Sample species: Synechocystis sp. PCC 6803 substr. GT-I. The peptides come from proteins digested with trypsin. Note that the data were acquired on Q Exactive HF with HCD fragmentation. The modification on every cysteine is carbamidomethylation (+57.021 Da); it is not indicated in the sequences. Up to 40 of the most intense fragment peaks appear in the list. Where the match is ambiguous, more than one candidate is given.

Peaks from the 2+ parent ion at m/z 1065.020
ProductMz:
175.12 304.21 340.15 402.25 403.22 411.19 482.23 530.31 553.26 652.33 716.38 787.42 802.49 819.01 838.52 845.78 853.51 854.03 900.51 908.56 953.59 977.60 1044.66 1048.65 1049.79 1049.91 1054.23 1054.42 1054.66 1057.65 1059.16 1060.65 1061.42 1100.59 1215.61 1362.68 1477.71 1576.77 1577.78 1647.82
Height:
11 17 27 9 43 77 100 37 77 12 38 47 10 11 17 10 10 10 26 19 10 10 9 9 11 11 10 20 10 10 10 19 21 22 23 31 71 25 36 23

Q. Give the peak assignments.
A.
ion	m/z
b5	482.23
b4	411.19
b6	553.26
y12	1477.71
y6	787.42
y5	716.38
y4	530.31
y13 13C	1577.78
y11	1362.68
b3	340.15
y7	900.51
y13	1576.77
y10	1215.61
y14	1647.82
y9	1100.59
b7	652.33
y1	175.12
y3	402.25

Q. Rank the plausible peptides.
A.
* (pyro)-QDIAAAVDFDAELAWQNLR: 99%

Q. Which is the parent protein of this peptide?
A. Hydrogenase maturation factor HypB (hypB, P74218), residues 224 to 242.

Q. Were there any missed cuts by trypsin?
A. None.